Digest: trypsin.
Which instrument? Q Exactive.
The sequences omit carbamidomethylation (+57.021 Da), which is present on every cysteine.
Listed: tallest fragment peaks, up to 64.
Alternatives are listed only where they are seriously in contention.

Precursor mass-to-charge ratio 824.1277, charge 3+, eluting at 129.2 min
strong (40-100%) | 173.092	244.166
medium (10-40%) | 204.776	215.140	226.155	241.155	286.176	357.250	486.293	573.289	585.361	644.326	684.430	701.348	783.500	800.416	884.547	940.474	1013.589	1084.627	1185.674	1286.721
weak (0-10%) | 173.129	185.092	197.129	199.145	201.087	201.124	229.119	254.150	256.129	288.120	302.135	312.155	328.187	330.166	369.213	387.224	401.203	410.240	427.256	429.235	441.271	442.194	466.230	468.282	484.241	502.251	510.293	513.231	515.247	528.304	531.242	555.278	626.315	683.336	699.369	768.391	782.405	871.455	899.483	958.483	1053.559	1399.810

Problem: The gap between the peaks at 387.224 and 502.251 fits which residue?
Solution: Gap of 115.027 observed, consistent with residue mass 115.027 for aspartate (D).

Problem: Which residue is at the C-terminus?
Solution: K = lysine.

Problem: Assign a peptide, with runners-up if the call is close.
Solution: TAITDAAGVASLLTTAETVVVEIPK
Estimated confidence: very high

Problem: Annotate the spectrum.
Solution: b2+ = 173.09, int(SL-CO) = 173.13, int(IT-H2O) = 197.13, int(VV) = 199.15, int(AE) = 201.09, int(SL) = 201.12, int(IT) = 215.14, y2-H2O+ = 226.16, int(VE) = 229.12, y2+ = 244.17, b3+ = 286.18, int(TDA) = 288.12, int(TAE) = 302.14, int(ITD-H2O) = 312.16, int(VVE) = 328.19, int(ITD) = 330.17, y3+ = 357.25, b4-H2O+ = 369.21, b4+ = 387.22, int(AITD) = 401.20, int(VVVE) = 427.26, int(ETVV) = 429.24, int(VVEI) = 441.27, y4-H2O+ = 468.28, b5-H2O+ = 484.24, y4+ = 486.29, b5+ = 502.25, b6-H2O+ = 555.28, b6+ = 573.29, y5+ = 585.36, b7-H2O+ = 626.32, b7+ = 644.33, b8-H2O+ = 683.34, y6+ = 684.43, b8+ = 701.35, b9-H2O+ = 782.41, y7+ = 783.50, b9+ = 800.42, b10+ = 871.46, y8+ = 884.55, b11-H2O+ = 940.47, b11+ = 958.48, y9+ = 1013.59, b12-H2O+ = 1053.56, y10+ = 1084.63, y11+ = 1185.67, y12+ = 1286.72, y13+ = 1399.81

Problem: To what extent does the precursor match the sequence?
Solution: The m/z should be 824.1265 in theory, so the error is +1.4 ppm.

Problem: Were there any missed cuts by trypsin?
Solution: The peptide contains none.

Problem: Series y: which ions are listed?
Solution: y2, y3, y4, y5, y6, y7, y8, y9, y10, y11, y12 and y13.